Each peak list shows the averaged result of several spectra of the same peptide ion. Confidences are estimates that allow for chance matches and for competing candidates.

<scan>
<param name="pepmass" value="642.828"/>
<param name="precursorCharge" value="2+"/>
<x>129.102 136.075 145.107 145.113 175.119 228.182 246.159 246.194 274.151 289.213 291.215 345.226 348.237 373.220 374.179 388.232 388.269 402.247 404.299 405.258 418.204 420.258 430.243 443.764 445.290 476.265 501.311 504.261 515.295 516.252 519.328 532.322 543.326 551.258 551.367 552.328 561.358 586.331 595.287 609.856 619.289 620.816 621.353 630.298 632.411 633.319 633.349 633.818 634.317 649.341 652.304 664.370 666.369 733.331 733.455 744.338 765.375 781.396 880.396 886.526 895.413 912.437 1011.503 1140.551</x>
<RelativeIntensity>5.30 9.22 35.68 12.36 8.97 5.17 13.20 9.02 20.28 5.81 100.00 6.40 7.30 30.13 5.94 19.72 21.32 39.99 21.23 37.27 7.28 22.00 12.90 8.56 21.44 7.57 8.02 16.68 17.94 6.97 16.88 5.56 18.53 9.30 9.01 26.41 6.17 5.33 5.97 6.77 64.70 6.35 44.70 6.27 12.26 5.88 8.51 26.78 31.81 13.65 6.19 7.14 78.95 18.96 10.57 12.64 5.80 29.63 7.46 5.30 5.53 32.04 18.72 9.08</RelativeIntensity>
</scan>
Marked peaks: 291.215: y(1); 405.258: y(2); 552.328: y(3); 666.369: y(4); 781.396: y(5); 912.437: y(6); 1011.503: y(7); 274.151: b(1); 373.220: b(2); 504.261: b(3); 619.289: b(4); 733.331: b(5); 880.396: b(6); 388.232: y(2)-NH3; 649.341: y(4)-NH3; 895.413: y(6)-NH3; 246.159: a(1); 345.226: a(2); 476.265: a(3); 633.818: precursor-H2O^2; 634.317: precursor-NH3^2; 145.107: whole tag
Match: (itraq4)-EVMDNFNK(itraq4)
Certainty: 0.99
Modified residues: an iTRAQ 4-plex tag on the N-terminus and an iTRAQ 4-plex tag on K8 | Formula: C50[13C]6H89N13[15N]2O17S | Calculated monoisotopic mass: 1283.6424 Da | Cleavages seen: 7 of 7

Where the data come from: Organism of origin: Plasmodium falciparum. The method of fragmentation was HCD.